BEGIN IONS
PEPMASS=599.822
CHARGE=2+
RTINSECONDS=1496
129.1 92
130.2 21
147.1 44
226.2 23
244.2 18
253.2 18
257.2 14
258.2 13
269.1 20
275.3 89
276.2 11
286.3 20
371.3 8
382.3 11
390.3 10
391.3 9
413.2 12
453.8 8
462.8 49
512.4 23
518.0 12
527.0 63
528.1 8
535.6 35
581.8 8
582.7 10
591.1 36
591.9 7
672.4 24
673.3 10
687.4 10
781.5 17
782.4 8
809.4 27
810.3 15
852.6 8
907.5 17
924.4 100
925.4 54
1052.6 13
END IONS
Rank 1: E(+14.02)RIVC(+57.02)HDKK, 45%
Assignments:
y1: 147.1
y2: 275.3
y3: 390.3
y5: 687.4
b3: 413.2
b4: 512.4
b5: 672.4
b6: 809.4
b7: 924.4
b7²⁺: 462.8
b8: 1052.6
b8²⁺: 527.0
y1-H2O: 129.1
y2-H2O: 257.2
b7-NH3: 907.5
parent-H2O²⁺: 591.1
b5 iso1: 673.3
b6 iso1: 810.3
b7 iso1: 925.4

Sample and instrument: Material from Flavobacterium sp. 316 was analysed. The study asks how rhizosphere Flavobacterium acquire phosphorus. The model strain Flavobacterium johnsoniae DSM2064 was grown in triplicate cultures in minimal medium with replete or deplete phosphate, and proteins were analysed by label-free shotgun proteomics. Experimental condition: strain: DSM2064 (UW101); treatment: phosphate deplete; dose: 50 µM KH2PO4; medium: Minimal A medium with glucose. Proteolytic enzyme: trypsin. For these measurements the instrument was Orbitrap Fusion ETD. Low-resolution MS/MS; allow 0.5 m/z on fragment masses.